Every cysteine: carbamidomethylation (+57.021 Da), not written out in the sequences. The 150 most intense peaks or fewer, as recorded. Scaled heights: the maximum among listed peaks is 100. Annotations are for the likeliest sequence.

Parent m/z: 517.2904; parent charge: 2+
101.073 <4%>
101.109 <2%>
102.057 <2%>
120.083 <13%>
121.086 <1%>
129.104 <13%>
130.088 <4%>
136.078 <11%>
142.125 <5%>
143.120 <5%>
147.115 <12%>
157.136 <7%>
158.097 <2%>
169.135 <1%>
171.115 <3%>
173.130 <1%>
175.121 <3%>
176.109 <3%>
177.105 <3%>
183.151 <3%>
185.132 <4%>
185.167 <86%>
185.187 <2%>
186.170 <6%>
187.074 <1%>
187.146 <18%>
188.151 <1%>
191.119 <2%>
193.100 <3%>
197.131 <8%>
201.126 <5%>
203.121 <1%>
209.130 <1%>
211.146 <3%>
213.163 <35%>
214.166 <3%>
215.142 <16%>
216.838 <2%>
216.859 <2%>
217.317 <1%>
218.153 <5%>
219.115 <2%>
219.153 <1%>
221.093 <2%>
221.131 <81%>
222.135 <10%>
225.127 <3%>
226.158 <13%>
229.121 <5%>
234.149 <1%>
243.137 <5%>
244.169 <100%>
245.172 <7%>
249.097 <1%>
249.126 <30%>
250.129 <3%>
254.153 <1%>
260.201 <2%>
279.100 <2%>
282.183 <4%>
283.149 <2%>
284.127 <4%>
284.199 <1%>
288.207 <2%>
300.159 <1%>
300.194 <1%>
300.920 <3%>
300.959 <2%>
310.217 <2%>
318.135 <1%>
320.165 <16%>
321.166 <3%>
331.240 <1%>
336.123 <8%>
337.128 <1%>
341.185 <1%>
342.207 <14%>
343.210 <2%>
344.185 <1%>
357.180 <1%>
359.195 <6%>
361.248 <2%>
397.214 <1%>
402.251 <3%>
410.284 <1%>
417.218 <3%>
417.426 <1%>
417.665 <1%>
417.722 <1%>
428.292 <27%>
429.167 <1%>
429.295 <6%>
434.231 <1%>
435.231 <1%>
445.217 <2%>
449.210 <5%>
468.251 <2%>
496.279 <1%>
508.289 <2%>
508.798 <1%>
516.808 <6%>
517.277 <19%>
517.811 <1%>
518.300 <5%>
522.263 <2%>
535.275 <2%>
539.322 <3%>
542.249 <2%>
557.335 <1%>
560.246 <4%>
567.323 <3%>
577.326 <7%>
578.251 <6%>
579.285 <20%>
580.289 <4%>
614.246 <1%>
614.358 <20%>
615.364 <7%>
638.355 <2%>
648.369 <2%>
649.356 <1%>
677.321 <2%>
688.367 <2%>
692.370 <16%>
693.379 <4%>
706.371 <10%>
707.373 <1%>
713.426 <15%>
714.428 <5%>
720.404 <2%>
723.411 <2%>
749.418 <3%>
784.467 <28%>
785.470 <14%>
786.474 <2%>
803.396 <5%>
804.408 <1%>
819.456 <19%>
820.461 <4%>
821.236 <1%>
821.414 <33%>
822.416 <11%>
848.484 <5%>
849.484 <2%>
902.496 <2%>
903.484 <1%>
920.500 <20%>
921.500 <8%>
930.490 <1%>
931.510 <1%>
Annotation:
- 147.115: y1
- 244.169: y2
- 359.195: y3
- 522.263: y4
- 579.285: y5
- 692.370: y6
- 821.414: y7
- 213.163: b2
- 342.207: b3
- 129.104: y1-H2O
- 130.088: y1-NH3
- 226.158: y2-H2O
- 341.185: y3-H2O
- 803.396: y7-H2O
- 185.167: a2
- 300.159: int ELG
- 336.123: int GYD
- 449.210: int LGYD
- 101.109: Imm-K
- 102.057: Imm-E
- 136.078: Imm-Y
- 186.170: a2 isotope
- 214.166: b2 isotope
- 245.172: y2 isotope
- 337.128: int GYD isotope
- 343.210: b3 isotope
- 580.289: y5 isotope
- 693.379: y6 isotope
- 822.416: y7 isotope
Putative IDs:
1) LVELGYDPK, probability 99%
Mods: none | Formula: C48H76N10O15 | Calculated mass: 1032.5492 Da | Intensity explained: 41% | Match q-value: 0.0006 | Species: Carnobacterium maltaromaticum | Stretches of unproven order: L1-V2
Probably mixed in: TFAVGEPIAK [z=2] - y2 218.153, b2 249.126, b3 320.165, y3 331.240, y4 428.292, y5 557.335, y6 614.358, y7 713.426, y8 784.467

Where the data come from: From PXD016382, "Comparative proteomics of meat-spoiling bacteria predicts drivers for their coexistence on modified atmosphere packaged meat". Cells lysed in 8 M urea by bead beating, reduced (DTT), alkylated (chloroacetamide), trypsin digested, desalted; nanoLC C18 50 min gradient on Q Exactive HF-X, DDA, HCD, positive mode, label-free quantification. Conditions of this sample: material: bacterial cells; medium: meat simulation medium; time: exponential growth phase. Peptides were produced with trypsin as the protease. For these measurements the instrument was Q Exactive HF-X and fragmentation was done by HCD.